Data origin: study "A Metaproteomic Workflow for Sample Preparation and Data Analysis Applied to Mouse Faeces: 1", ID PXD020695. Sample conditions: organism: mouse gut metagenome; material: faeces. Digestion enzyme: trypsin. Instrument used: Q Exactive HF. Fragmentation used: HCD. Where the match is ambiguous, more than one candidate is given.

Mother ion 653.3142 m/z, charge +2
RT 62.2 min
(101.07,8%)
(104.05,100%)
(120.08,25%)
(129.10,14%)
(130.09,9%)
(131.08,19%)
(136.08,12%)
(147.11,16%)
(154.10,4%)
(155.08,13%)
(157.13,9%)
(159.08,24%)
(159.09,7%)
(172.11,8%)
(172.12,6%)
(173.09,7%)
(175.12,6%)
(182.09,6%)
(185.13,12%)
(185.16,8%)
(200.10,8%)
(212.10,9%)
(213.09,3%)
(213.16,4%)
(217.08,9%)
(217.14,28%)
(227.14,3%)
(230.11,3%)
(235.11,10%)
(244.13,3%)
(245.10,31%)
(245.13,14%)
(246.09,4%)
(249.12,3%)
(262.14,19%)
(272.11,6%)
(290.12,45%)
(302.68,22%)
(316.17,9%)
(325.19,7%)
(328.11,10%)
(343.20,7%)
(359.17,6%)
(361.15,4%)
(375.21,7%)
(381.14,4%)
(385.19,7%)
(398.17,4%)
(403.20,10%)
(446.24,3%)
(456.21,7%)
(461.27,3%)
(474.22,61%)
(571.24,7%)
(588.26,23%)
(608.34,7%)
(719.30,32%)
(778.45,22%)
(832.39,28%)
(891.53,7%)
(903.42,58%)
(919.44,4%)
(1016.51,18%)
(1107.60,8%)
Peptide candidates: {"ASMLAIMNPDDK": "99%"}
Chemical formula: C54H92N14O19S2 | Precursor error: +2.6 ppm | Explained intensity: 69% | Observed mass: 1304.614 Da
Peak annotations:
104.05 → imm M
474.22 → y4
903.42 → y8
290.12 → b3
719.30 → y6
832.39 → y7
217.14 → internal ML-28
159.08 → b2
588.26 → y5
262.14 → y2
131.08 → a2
1016.51 → y9
147.11 → y1
245.13 → internal ML
129.10 → y1-18
185.13 → internal LA
328.11 → internal PDD
403.20 → b4
316.17 → internal MLA
130.09 → y1-17
157.13 → internal LA-28
212.10 → internal NP
456.21 → y4-18
385.19 → b4-18
375.21 → a4
571.24 → y5-17
272.11 → b3-18
359.17 → internal IMN
246.09 → internal MN
244.13 → y2-18
213.09 → internal PD